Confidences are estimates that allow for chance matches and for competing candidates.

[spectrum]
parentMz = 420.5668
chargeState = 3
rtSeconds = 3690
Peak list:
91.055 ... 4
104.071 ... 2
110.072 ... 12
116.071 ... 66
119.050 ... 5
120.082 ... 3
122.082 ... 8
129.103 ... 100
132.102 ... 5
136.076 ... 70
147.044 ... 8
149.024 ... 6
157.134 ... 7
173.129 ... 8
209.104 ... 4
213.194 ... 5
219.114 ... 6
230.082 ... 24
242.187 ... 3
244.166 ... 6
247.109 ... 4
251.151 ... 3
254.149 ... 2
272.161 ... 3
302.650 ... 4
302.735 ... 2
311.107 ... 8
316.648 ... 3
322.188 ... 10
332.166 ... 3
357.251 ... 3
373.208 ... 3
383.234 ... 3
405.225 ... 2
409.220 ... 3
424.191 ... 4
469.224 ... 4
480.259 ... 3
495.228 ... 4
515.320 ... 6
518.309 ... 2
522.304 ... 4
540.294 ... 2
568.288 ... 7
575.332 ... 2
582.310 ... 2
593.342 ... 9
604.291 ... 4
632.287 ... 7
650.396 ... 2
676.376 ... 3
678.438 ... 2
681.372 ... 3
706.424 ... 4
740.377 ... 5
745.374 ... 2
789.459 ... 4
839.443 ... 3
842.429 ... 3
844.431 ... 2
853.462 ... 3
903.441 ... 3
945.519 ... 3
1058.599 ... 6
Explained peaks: y1 = 116.071, y2 = 244.166, y3 = 357.251, y5 = 515.320, y7++ = 383.234, b2 = 311.107, b3 = 424.191, b4 = 495.228, b5 = 632.287, b5++ = 316.648, b6 = 745.374, b8 = 903.441, b2-CH4SO = 247.109, b5-CH4SO = 568.288, b6-CH4SO = 681.372, b8-CH4SO = 839.443, a5 = 604.291, internal ITG-H2O = 254.149, internal ITG = 272.161, internal IAH = 322.188, internal M[+15.9949]IA = 332.166, internal HITG = 409.220, internal M[+15.9949]IAH = 469.224, H immonium = 110.072, Y immonium = 136.076
Interpretation: YM[+15.9949]IAHITGLKP
Est. probability: 0.99
Modified residues: oxidation on M2
Formula: C58H94N14O15S
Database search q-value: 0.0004
From protein: Thymidylate synthase (TYMS, P04818)
Protein positions: 235-245
Taxon: Homo sapiens
Observed mass: 1258.679 Da
Stretches of unproven order: Y1-M2, T7-G8

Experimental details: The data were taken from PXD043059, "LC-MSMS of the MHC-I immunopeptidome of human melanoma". Sample species: Homo sapiens. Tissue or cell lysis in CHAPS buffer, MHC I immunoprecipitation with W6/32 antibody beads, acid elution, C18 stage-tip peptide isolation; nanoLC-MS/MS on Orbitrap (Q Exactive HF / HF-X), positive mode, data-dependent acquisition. Conditions of this sample: extract: MHC class I immunoprecipitated peptides. Protease: none.